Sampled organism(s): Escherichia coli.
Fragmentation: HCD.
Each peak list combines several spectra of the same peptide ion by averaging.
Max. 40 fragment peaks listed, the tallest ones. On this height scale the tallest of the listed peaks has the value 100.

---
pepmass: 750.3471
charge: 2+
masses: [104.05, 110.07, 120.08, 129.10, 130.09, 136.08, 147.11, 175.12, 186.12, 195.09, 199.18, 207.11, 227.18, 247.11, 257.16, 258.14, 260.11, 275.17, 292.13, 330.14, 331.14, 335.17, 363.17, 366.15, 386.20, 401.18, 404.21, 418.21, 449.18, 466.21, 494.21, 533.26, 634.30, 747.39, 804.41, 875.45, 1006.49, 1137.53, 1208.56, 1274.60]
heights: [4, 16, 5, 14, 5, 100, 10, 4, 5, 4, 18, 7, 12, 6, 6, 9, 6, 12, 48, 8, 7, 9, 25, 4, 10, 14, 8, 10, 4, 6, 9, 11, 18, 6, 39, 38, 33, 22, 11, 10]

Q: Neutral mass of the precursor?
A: A neutral mass of 1498.680 Da follows from (m/z − 1.00728) × 2.

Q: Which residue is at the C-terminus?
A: Lysine [K].

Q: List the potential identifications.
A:
  GAYAMMAGLTEEQK (very strong)

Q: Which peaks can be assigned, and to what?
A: 104.05: immonium M | 129.10: y1-H2O | 130.09: y1-NH3 | 136.08: immonium Y | 147.11: y1 | 257.16: y2-H2O | 258.14: y2-NH3 | 260.11: int(MAG) | 275.17: y2 | 292.13: b3 | 335.17: a4 | 363.17: b4 | 366.15: int(YAM) | 386.20: y3-H2O | 404.21: y3 | 466.21: a5 | 494.21: b5 | 533.26: y4 | 634.30: y5 | 747.39: y6 | 804.41: y7 | 875.45: y8 | 1006.49: y9 | 1137.53: y10 | 1208.56: y11

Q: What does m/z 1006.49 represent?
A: The ion at m/z 1006.49 is y9, corresponding to the last 9 residues (MAGLTEEQK), charge 1+.

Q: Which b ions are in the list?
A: b3, b4 and b5.

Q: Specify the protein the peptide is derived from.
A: L-threonine dehydratase biosynthetic IlvA (ilvA, P04968), residues 65 to 78.